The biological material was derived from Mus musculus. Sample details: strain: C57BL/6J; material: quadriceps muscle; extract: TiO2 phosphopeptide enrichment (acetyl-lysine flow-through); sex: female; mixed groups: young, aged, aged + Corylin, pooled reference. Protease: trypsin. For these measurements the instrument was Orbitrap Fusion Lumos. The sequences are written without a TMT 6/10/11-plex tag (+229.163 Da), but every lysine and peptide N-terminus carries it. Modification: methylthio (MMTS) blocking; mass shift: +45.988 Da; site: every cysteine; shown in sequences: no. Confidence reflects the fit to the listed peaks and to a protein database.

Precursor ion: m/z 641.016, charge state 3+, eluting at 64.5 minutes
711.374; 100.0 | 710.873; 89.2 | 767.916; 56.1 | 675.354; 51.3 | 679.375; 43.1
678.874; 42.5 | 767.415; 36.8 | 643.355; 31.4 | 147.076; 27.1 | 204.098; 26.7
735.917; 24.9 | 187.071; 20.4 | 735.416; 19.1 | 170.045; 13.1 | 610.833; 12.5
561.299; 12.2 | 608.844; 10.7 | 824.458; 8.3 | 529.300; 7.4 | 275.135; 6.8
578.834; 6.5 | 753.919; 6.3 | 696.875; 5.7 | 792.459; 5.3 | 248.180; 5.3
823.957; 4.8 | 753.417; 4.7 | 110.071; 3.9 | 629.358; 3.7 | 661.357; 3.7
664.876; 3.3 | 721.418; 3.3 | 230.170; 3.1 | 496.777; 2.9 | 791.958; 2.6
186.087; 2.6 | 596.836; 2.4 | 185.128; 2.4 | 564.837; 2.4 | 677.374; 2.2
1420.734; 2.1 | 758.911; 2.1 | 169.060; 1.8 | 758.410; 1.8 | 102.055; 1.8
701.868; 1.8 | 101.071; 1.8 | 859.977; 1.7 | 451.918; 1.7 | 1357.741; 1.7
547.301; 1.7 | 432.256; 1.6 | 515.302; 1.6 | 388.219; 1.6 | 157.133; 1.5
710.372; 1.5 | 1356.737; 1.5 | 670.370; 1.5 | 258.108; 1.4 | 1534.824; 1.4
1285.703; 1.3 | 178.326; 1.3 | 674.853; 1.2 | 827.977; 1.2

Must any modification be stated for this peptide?
Yes. Modification entry: oxidation on M1.

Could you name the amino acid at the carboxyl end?
Q = glutamine.

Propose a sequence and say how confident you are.
M(+15.99)KEEEVEALLAGQ (firm)

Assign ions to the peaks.
  101.071 imm(Q)
  102.055 imm(E)
  147.076 y1
  157.133 internal AL-CO
  185.128 internal AL
  186.087 y2-H2O
  187.071 y2-NH3
  204.098 y2
  230.170 cleaved tag
  258.108 y3-NH3
  275.135 y3
  388.219 y4
  432.256 b3²⁺
  496.777 b4²⁺
  561.299 b5²⁺
  610.833 b6²⁺
  675.354 b7²⁺
  701.868 b8-H2O²⁺
  710.873 b8²⁺
  711.374 b8²⁺ 13C
  758.410 b9-H2O²⁺
  758.911 b9-H2O²⁺ 13C
  767.415 b9²⁺
  767.916 b9²⁺ 13C
  823.957 b10²⁺
  824.458 b10²⁺ 13C
  1285.703 b7-CH4SO
  1356.737 b8-CH4SO
  1357.741 b8-CH4SO 13C
  1420.734 b8

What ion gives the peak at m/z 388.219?
The ion y4 accounts for m/z 388.219: the last 4 residues (LAGQ), charge 1+.

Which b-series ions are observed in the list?
b3, b4, b5, b6, b7, b8, b9 and b10.